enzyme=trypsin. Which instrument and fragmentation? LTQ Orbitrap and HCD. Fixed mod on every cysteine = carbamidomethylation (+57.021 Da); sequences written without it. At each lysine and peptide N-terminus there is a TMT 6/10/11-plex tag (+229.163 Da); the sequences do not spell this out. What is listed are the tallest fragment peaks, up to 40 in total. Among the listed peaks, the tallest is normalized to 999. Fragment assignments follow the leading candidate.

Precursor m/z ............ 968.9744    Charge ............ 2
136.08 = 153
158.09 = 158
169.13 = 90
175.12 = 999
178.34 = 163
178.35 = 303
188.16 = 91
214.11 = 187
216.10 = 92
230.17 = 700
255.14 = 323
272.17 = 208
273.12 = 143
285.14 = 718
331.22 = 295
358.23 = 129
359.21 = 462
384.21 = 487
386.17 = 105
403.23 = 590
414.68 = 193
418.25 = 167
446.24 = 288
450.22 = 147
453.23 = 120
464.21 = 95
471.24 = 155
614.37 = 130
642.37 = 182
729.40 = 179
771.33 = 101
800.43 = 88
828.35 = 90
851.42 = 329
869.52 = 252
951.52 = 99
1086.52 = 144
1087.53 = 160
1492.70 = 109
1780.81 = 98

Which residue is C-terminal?
Arginine (R)

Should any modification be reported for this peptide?
No, none to report.

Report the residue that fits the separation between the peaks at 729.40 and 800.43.
The separation is 71.03, consistent with alanine (A) at residue mass 71.04.

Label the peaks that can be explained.
175.12 = y1 +R, 403.23 = y3 +LD, 851.42 = y7, 359.21 = b1 +E, 446.24 = b2 +S, 642.37 = b4 +PV, 729.40 = b5 +S, 800.43 = b6 +A, 1086.52 = b9 +GND, 158.09 = y1-17, 273.12 = y2-17, 331.22 = a1, 418.25 = a2, 614.37 = a4, 216.10 = internal-SAG, 136.08 = imm Y, 230.17 = tag ion, 1087.53 = b9 isotope

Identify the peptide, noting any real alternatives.
ESPVSAGNDAYVDLDR
Conf.: 99%
Alternatives: -

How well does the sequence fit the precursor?
The m/z should be 968.9761 in theory, so the error is -1.8 ppm.

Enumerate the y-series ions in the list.
y1, y3 and y7.

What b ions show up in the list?
b1, b2, b4, b5, b6 and b9.